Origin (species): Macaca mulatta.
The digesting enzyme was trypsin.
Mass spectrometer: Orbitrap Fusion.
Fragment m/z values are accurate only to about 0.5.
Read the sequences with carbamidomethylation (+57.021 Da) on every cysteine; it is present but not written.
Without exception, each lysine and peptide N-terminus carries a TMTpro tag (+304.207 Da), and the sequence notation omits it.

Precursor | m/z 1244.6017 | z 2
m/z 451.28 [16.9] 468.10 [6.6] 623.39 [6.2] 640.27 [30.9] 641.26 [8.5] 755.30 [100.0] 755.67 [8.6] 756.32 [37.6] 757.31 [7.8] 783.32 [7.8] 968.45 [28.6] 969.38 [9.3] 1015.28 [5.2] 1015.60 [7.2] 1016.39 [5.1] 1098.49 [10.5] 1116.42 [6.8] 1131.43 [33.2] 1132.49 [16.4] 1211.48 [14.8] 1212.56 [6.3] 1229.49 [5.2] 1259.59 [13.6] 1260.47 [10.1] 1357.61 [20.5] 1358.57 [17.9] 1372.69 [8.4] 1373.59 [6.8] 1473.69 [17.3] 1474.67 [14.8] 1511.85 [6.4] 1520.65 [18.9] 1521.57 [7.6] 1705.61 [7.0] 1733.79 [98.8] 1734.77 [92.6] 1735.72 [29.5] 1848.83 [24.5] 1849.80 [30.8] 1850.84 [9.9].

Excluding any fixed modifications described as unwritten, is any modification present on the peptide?
Nope.

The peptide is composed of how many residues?
It contains 16 residues.

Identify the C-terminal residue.
Lysine (K)

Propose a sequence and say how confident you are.
#1 YGDDPYTLQYGQCGDK 99%

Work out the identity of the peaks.
755.30 = b4 | 1733.79 = y12 | 1734.77 = y12 M+1 | 1131.43 = y7 | 640.27 = b3 | 1849.80 = y13 M+1 | 968.45 = y6 | 1848.83 = y13 | 1357.61 = b9 | 1520.65 = b10 | 1358.57 = b9 M+1 | 1473.69 = y10 | 451.28 = y1 | 1132.49 = y7 M+1 | 1474.67 = y10 M+1 | 1211.48 = b8-H2O | 1259.59 = y8 | 1098.49 = b7-H2O | 1260.47 = y8 M+1 | 969.38 = y6 M+1 | 641.26 = b3 M+1 | 1372.69 = y9 | 783.32 = y4 | 1521.57 = b10 M+1 | 1015.60 = b6 | 1705.61 = b12 | 1116.42 = b7 | 1373.59 = y9 M+1 | 468.10 = b1 | 623.39 = y3 | 1229.49 = b8